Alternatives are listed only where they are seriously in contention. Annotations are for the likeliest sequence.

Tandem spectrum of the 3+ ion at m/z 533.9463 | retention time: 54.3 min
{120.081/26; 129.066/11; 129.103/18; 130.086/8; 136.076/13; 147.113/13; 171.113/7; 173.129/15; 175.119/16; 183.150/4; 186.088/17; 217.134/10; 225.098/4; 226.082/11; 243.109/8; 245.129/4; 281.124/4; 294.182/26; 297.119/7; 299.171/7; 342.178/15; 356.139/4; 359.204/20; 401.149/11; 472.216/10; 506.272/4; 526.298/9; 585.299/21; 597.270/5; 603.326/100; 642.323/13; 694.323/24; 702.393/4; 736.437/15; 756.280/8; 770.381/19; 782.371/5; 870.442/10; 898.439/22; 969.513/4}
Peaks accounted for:
120.081: immonium F
171.113: LG internal
175.119: y1
186.088: GQ internal
217.134: PF-CO internal
245.129: PF internal
299.171: LGQ internal
342.178: y3-NH3
359.204: y3
472.216: b4
506.272: y4
585.299: b5
603.326: y5
642.323: b6
702.393: y6
770.381: b7
870.442: a8
898.439: b8
Leading candidate: ARDELGQQVPFPSR, firm, 99%
Elemental formula: C69H110N22O22 | Theoretical neutral mass: 1598.8165 Da | Mass error: +0.4 ppm | Bonds covered: 9 of 13 | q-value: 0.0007 | Observed mass: 1598.817 Da | Residues the ladder does not order: A1-E4, P12-S13

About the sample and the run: Digestion protease: trypsin. Recorded on Q Exactive.